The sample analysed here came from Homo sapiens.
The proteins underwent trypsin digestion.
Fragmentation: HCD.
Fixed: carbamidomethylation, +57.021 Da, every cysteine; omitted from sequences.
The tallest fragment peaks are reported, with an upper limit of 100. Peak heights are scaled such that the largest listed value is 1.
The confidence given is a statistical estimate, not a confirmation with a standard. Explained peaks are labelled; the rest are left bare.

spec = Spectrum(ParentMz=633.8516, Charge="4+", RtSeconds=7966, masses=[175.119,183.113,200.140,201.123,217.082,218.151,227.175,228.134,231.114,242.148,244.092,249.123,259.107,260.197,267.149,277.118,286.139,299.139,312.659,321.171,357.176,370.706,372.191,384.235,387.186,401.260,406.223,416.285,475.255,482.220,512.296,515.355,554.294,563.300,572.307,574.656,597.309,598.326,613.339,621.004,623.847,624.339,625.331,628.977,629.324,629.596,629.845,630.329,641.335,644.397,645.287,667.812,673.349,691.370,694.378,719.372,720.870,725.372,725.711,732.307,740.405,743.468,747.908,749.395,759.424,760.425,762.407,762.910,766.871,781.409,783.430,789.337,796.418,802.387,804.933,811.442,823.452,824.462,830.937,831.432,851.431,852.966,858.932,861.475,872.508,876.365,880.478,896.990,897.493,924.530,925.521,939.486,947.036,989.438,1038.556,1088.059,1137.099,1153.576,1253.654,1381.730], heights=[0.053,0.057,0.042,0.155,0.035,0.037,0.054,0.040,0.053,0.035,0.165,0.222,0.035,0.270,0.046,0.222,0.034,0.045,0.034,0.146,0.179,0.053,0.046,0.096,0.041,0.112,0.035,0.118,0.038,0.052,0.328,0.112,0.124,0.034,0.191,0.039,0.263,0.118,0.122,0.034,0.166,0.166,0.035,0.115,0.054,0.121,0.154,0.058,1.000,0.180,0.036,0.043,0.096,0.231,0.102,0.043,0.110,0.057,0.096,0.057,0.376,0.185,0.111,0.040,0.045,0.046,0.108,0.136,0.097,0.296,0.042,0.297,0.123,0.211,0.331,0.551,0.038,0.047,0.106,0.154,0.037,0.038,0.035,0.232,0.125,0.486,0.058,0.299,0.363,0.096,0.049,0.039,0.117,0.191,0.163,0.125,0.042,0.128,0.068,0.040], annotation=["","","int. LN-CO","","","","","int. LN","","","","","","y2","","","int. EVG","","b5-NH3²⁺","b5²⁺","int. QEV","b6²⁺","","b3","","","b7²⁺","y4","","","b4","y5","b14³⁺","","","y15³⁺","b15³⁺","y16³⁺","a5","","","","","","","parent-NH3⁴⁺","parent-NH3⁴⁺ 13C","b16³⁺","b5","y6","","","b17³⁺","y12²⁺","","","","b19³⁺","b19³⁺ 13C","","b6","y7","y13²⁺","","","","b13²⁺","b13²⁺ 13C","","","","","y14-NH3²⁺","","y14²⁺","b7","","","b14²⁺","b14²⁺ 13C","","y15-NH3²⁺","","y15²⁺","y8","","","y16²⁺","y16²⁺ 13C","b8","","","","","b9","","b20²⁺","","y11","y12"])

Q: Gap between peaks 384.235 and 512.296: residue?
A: The observed gap, 128.061, agrees with the residue mass of glutamine (Q), 128.059.

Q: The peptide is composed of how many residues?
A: 22 amino acid residues.

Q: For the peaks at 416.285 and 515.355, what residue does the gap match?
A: The peaks are 99.070 apart, matching valine (V) with residue mass 99.068.

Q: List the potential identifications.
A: RLNQEVALNLKEDHEVEVGVLK
Est. probability: 0.99
Lower-ranked matches: none found
Likely co-fragmented peptide: EFLSGSYCFR (2+), giving 175.119 is y1, 277.118 is b2, 482.220 is y3, 732.307 is y5, 789.337 is y6, 876.365 is y7